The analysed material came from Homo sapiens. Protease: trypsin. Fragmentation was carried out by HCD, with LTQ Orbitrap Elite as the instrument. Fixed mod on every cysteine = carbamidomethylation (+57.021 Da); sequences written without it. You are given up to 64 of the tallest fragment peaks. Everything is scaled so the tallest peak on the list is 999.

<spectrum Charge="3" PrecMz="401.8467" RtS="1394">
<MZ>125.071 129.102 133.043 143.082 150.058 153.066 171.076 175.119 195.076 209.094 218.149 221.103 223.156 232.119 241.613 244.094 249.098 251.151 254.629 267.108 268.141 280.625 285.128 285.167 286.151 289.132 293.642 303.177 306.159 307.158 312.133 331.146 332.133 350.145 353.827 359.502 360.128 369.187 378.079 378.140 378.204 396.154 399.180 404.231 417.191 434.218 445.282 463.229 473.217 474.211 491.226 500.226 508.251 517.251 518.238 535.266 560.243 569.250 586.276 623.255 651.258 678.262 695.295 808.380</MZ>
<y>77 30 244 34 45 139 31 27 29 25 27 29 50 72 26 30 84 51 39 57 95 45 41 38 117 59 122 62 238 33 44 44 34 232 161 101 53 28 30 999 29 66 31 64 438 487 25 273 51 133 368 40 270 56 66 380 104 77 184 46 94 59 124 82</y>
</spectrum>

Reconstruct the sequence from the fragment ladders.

Precursor: m/z 401.8467; charge: 3+; neutral mass: 1202.518 Da.

Starting from water plus a proton (19.018), the y series reads from the C-terminus:
y1 150.058: +131.040 = M
y2 306.159: +156.101 = R
y3 434.218: +128.059 = Q
y4 535.266: +101.048 = T
y5 695.295: +160.029 = C(+57.02)
y6 808.380: +113.085 = L/I
The whole peptide (MH+) lies 395.15 above the last y ion, matching an unread stretch

These steps get as far as <395.15>LCTQRM, leaving the gaps open. Any L could be I.

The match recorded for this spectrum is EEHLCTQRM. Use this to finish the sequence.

395.15: EEH, 395.144 by calculation
Calculated mass 1202.517 Da; observed 1202.518 Da.

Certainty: secure, 99%
Matched peaks:
378.140  b3-H2O
434.218  y3
417.191  y3-NH3
535.266  y4
491.226  b4-H2O
133.043  imm C(cam)
306.159  y2
695.295  y5
651.258  b5-H2O
249.098  internal EH-H2O
808.380  y6
518.238  y4-NH3
396.154  b3
289.132  y2-NH3
267.108  internal EH
517.251  y4-H2O
251.151  internal HL
223.156  internal HL-CO
150.058  y1
285.167  internal QR